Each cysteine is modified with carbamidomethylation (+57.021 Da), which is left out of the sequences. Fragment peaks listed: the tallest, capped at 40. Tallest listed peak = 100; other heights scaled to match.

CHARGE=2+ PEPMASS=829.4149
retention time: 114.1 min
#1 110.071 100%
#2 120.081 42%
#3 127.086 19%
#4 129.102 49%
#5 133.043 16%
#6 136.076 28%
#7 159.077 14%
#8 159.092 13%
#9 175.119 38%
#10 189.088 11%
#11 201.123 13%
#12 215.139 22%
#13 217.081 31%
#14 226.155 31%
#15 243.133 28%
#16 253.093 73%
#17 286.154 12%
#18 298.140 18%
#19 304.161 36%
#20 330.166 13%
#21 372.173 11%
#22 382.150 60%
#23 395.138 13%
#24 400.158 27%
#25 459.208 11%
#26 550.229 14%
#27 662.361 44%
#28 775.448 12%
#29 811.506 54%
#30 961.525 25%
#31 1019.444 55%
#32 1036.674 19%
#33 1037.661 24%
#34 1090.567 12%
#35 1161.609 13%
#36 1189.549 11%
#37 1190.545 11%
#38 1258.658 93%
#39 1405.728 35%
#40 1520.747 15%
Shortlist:
1. HDFPAEWIPATFAR [probable]
Modified residues: none
Formula: C79H108N20O20
Calculated monoisotopic mass: 1656.8049 Da
Intensity explained: 53%
Protein's organism: Mus musculus
Order not fixed by the main ion series: P9-A13
Peaks accounted for: 175.119: y1+ +R | 662.361: y6+ | 775.448: y7+ +I | 961.525: y8+ +W | 1090.567: y9+ +E | 1161.609: y10+ +A | 1258.658: y11+ +P | 1405.728: y12+ +F | 1520.747: y13+ +D | 253.093: b2+ +HD | 400.158: b3+ +F | 382.150: b3-H2O+ | 298.140: int. PAE | 110.071: imm(H) | 120.081: imm(F) | 159.092: imm(W)
Likely also present: TDIELEIYGMEGIPEKDMDER, 3+, precursor 828.38. Ions: 217.081: b2+ | 304.161: y2+ | 330.166: b3+ | 459.208: b4+ | 550.229: y4+ | 1019.444: y8+ | 1189.549: y10+

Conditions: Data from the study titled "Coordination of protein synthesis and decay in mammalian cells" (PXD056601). The sample was taken from Mus musculus. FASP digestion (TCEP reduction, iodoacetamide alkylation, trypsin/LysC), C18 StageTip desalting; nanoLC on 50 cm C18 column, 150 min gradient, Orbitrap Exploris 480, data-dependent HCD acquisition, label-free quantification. Digestion protease: trypsin. Fragmentation was carried out by HCD, with Orbitrap Exploris 480 as the instrument.